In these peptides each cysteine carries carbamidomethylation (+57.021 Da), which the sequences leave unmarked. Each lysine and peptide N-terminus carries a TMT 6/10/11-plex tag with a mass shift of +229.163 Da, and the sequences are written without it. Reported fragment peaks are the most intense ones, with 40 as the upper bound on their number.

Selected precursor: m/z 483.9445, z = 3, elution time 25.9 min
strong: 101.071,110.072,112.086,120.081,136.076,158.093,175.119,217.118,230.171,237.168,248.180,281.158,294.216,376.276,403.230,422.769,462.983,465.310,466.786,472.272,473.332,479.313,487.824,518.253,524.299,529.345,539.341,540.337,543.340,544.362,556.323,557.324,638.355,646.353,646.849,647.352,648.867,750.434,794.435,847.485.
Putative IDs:
1) KVMDDLDR - very high, 99%
Modified residues: only the fixed ones; Chemical formula: C56[13C]8H110N14[15N]2O19S; Calculated mass: 1448.8063 Da; Mass error: +3.7 ppm; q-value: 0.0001; Taxon: Rattus norvegicus; Measured neutral mass: 1448.812 Da; Residues whose order the peaks leave open: V2-D4, L6-D7
Peak identities: 112.086 imm R-NH3, 158.093 y1-NH3+, 175.119 y1+, 230.171 cleaved tag, 294.216 b1++, 403.230 y3+, 466.786 b4++, 518.253 y4+, 524.299 b5++, 638.355 b7++

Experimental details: Origin (species): Rattus norvegicus. Sample details: material: adenohypophysis; multiplexed conditions: negative control and GnRH (gonadorelin) treated. The enzyme used for digestion was trypsin. Spectra from Q Exactive HF, fragmentation method HCD.